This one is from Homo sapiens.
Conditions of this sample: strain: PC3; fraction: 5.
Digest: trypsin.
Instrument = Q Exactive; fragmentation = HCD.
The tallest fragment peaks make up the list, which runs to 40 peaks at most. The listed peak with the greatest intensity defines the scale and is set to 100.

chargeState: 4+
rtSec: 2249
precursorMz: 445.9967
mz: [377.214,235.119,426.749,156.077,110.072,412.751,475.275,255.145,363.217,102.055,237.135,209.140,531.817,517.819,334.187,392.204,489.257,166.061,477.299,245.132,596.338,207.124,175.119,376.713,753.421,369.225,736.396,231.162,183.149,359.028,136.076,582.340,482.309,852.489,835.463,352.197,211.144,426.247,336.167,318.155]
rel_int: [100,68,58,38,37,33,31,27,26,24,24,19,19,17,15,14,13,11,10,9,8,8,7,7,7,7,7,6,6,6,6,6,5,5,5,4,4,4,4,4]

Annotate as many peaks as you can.
y1 +H 156.077, y2 +V 255.145, y3 +H 392.204, y4 +P 489.257, y4++ 245.132, b1++ +(+304.21)-R 231.162, b3 +YE 753.421, b3++ 377.214, b4 +V 852.489, b4++ 426.749, b5++ +P 475.275, b6++ +L 531.817, b7++ +E 596.338, y2-H2O 237.135, b3-NH3 736.396, b4-NH3 835.463, internal PL-CO 183.149, internal PH-CO 207.124, internal PL 211.144, internal PH 235.119, internal TPH-H2O 318.155, internal PHV 334.187, internal TPH 336.167, immonium E 102.055, immonium H 110.072, immonium Y 136.076

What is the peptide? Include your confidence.
1) (+304.21)-RYEVPLETPHVH (confident, 99%)

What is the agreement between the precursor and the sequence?
The calculated m/z is 445.9971, so the error is -0.9 ppm.

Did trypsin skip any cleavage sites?
The missed-cleavage count is 1, with no cut after R1.

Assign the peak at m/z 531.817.
The peak at m/z 531.817 comes from b6++, that is, the first 6 residues (RYEVPL), charge 2+.